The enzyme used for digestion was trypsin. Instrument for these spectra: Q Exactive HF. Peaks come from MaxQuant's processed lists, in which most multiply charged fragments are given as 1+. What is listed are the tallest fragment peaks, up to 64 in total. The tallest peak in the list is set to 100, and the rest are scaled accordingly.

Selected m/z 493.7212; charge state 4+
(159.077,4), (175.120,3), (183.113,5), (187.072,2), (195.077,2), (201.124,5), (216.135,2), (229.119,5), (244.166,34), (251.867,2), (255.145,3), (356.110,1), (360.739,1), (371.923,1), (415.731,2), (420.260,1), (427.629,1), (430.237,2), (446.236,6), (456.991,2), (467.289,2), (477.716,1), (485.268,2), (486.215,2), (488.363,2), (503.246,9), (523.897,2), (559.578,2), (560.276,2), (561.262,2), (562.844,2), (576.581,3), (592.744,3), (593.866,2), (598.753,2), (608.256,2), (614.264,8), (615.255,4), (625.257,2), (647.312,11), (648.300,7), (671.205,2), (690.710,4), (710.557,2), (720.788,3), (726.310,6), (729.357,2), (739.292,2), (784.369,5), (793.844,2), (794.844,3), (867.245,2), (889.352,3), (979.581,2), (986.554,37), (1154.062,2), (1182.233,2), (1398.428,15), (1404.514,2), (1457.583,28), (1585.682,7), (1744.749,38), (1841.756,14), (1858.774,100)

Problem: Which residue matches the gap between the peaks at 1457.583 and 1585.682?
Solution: Gap of 128.099 observed, consistent with residue mass 128.095 for lysine (K).

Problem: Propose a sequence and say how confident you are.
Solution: IDASKNEEDEGHSNSSPR (99%)

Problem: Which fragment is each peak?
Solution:
  175.120 y1+
  446.236 y4+
  560.276 y5+
  647.312 y6+
  784.369 y7+
  1457.583 y13+
  1585.682 y14+
  1858.774 y17+
  229.119 b2+
  255.145 y2-NH3+
  598.753 y11-H2O++
  720.788 y13-NH3++
  1841.756 y17-NH3+
  201.124 a2+
  159.077 int AS
  187.072 int DA
  216.135 int SK

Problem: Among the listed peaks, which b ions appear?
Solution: b2.

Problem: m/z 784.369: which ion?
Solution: Peak m/z 784.369 -> y7+: the last 7 residues (HSNSSPR), charge 1+.

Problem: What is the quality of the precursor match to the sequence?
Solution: The mass error is -0.5 ppm, as the calculated m/z is 493.7214.